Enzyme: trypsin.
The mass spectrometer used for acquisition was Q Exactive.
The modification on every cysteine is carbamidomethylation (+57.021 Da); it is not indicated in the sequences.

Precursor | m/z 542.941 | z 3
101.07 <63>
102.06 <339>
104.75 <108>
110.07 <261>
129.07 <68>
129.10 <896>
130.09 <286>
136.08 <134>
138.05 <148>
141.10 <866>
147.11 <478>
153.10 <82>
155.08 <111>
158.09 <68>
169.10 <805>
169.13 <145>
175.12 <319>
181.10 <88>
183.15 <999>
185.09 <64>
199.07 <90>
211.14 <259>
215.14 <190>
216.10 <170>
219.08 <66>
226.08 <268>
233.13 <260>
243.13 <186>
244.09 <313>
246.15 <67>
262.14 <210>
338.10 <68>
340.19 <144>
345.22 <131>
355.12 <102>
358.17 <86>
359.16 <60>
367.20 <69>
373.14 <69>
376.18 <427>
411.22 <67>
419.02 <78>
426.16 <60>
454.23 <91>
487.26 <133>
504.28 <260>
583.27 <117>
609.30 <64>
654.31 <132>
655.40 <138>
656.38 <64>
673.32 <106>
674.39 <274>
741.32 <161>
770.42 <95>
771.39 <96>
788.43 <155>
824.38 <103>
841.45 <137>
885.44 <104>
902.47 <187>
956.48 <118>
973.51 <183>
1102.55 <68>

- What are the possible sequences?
  APIENEANNGLKNDK, confident, 99%

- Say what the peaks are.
  183.15: int. PI-CO | 129.10: y1-H2O | 141.10: a2 | 169.10: b2 | 147.11: y1 | 376.18: y3 | 102.06: imm(E) | 244.09: int. EN | 130.09: y1-NH3 | 674.39: y6 | 226.08: int. EN-H2O | 504.28: y4 | 211.14: int. PI | 262.14: y2 | 215.14: int. IE-CO | 902.47: y8 | 243.13: int. IE | 973.51: y9 | 216.10: int. EN-CO | 340.19: int. PIE | 487.26: y9²⁺ | 654.31: b6 | 956.48: y9-NH3 | 583.27: int. PIENE | 673.32: y12²⁺ | 885.44: y8-NH3 | 355.12: int. ENE-H2O | 771.39: y7-NH3 | 770.42: y7-H2O | 454.23: int. PIEN | 358.17: y3-H2O | 373.14: int. ENE | 1102.55: y10 | 411.22: b4 | 359.16: y3-NH3

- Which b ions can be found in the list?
  b2, b4 and b6.

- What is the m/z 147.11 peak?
  You are looking at y1 at m/z 147.11, which corresponds to the last residue (K), charge 1+.

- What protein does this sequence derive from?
  Peptidyl-prolyl cis-trans isomerase (L490_1506, A0ABR4RAL3), residues 115 to 129.